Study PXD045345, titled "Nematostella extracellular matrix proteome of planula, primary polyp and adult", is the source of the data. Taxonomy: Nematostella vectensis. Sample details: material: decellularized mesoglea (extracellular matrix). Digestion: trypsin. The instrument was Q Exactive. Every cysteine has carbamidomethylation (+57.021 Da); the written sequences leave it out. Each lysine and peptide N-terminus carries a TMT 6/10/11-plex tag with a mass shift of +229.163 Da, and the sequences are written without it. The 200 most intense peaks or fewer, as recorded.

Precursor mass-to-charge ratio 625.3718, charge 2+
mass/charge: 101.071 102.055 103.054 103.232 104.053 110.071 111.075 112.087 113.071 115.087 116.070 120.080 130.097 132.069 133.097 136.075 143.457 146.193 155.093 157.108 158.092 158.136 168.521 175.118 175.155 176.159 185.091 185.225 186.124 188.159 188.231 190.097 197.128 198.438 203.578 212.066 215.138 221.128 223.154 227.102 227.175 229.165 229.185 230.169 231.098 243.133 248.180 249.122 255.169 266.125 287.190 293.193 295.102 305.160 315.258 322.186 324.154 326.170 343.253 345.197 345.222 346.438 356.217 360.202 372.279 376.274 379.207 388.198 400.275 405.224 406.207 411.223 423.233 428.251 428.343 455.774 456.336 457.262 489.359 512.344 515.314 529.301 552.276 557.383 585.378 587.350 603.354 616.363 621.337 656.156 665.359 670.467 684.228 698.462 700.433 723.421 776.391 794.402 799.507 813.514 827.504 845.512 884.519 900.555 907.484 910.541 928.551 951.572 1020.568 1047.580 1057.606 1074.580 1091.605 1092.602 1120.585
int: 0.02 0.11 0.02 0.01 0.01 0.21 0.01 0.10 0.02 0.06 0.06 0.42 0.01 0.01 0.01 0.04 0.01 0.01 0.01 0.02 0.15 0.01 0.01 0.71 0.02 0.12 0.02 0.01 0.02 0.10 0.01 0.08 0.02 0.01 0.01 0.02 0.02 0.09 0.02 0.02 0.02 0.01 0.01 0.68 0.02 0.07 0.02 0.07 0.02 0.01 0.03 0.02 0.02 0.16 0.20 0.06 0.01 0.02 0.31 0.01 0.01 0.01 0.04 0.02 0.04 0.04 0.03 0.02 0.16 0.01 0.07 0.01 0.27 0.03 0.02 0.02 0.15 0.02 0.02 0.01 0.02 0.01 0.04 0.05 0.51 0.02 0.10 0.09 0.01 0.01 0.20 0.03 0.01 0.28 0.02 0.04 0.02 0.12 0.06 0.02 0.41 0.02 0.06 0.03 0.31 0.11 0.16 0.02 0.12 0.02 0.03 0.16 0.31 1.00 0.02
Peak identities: 102.06 is immonium E | 112.09 is immonium R-NH3 | 120.08 is immonium F | 157.11 is y1-H2O | 158.09 is y1-NH3 | 175.12 is y1 | 215.14 is internal LE-CO | 221.13 is internal TF-CO | 230.17 is intact tag | 231.10 is internal ET | 243.13 is internal LE | 249.12 is internal TF | 305.16 is y2-NH3 | 315.26 is a1 | 322.19 is y2 | 343.25 is b1 | 356.22 is internal LEL | 405.22 is y3-H2O | 406.21 is y3-NH3 | 423.23 is y3 | 428.34 is a2 | 456.34 is b2 | 552.28 is y4 | 557.38 is a3 | 585.38 is b3 | 616.36 is precursor-H2O++ | 665.36 is y5 | 670.47 is a4 | 698.46 is b4 | 776.39 is y6-H2O | 794.40 is y6 | 799.51 is a5 | 827.50 is b5 | 900.56 is a6 | 907.48 is y7 | 910.54 is b6-H2O | 928.55 is b6 | 1057.61 is b7-H2O
Plausible peptides: {"LLELETFR": 0.99}
Molecular formula: C55[13C]4H97N12[15N]O16
Mass error: +0.8 ppm
Protein: Collagen type IV alpha-3-binding protein (NEMVEDRAFT_v1g233609, A7SUD4)
Order not shown by the fragments: none